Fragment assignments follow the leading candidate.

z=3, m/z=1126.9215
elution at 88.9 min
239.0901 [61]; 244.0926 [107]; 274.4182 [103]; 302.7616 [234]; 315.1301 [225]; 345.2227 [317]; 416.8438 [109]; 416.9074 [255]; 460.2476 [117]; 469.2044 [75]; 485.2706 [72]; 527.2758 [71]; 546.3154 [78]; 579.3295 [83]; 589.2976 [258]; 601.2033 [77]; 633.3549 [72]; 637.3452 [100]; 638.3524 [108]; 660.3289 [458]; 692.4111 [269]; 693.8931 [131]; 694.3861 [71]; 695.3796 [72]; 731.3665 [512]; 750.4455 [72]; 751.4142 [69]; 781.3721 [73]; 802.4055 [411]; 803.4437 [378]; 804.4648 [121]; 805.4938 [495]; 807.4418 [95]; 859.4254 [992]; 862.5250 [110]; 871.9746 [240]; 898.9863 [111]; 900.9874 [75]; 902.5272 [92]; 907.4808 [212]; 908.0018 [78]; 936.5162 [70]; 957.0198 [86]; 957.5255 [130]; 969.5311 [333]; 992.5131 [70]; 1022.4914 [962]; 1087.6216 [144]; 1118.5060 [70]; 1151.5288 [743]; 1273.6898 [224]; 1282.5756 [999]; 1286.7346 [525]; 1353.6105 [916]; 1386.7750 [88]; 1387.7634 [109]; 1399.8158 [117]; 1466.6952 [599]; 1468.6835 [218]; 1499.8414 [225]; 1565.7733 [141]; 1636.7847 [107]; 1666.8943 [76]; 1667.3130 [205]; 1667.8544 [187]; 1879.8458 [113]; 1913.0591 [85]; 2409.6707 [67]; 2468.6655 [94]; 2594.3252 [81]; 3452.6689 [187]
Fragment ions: y(3) +VAR at 345.2227, y(4) +D at 460.2476, y(5) +E at 589.2976, y(6) +A at 660.3289, y(7) +A at 731.3665, y(8) +A at 802.4055, y(9) +G at 859.4254, y(10) +Y at 1022.4914, y(11) +E at 1151.5288, y(12) +M at 1282.5756, y(13) +A at 1353.6105, y(14) +L at 1466.6952, y(15) +V at 1565.7733, y(16) +A at 1636.7847, b(5) at 579.3295, b(6) +I at 692.4111, b(7) +I at 805.4938, b(8) +G at 862.5250, b(11) +PGA at 1087.6216, b(13) +GE at 1273.6898, b(13)++ at 637.3452, b(14) +L at 1386.7750, b(14)++ at 693.8931, b(15) +I at 1499.8414, b(15)++ at 750.4455, b(16)++ +N at 807.4418, b(17)++ +E at 871.9746, b(18)++ +A at 907.4808, b(19) +V at 1913.0591, b(19)++ at 957.0198, b(18)-NH3++ at 898.9863, int NE at 244.0926, int NEA at 315.1301, b(19)++ iso1 at 957.5255
Top candidate: ILGTH[+57.0215]IIGPGAGELINEAVLAMEYGAAAEDVAR 70%
Measured neutral mass: 3377.743 Da

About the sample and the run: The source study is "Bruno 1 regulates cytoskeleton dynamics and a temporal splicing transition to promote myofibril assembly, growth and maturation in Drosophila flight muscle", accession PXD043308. The origin of the sample is Drosophila melanogaster. Experimental condition: material: flight muscle. The proteins were cleaved with trypsin. Run on Q Exactive HF, fragmented with HCD.